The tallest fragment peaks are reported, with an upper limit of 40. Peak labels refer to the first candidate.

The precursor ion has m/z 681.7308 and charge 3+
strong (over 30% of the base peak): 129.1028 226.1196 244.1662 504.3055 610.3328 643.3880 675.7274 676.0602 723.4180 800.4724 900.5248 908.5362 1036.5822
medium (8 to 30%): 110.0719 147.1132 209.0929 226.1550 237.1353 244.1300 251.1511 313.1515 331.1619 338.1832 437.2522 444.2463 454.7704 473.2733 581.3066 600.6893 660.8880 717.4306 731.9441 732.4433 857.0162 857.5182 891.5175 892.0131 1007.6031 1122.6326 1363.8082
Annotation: y1 +K 147.11 | y2 +P 244.17 | y4 +TQ 473.27 | y5 +H 610.33 | y6 +L 723.42 | y8 +GK 908.54 | y8++ 454.77 | y9 +V 1007.60 | y9++ 504.31 | y10 +D 1122.63 | y12 +KL 1363.81 | y13++ +V 731.94 | y14++ +H 800.47 | y15++ +I 857.02 | y16+++ +S 600.69 | y17+++ +K 643.39 | b2 +DK 244.13 | b3 +S 331.16 | b4 +I 444.25 | b5 +H 581.31 | b9 1036.58 | b12++ +VGK 660.89 | b13++ +L 717.43 | y1-H2O 129.10 | y2-H2O 226.16 | b2-H2O 226.12 | b3-H2O 313.15 | parent-H2O+++ 675.73 | parent-NH3+++ 676.06 | int(HV) 237.14 | int(IH) 251.15 | int(SIH) 338.18 | int(SIHV) 437.25 | imm. H 110.07 | y13++ isotope 732.44 | y15++ isotope 857.52
Top candidate: DKSIHVKLDVGKLHTQPK (prob. 99%)
Explained intensity: 88%; Source protein: Villin-like protein (VILL, O15195); Residues: 361-378; Taxon: Homo sapiens; Precursor neutral mass: 2042.171 Da; Order taken from the database: K7-L8, G11-K12, T15-Q16

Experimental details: Source species: Homo sapiens. Digestion enzyme: trypsin. MS/MS fragmentation: HCD.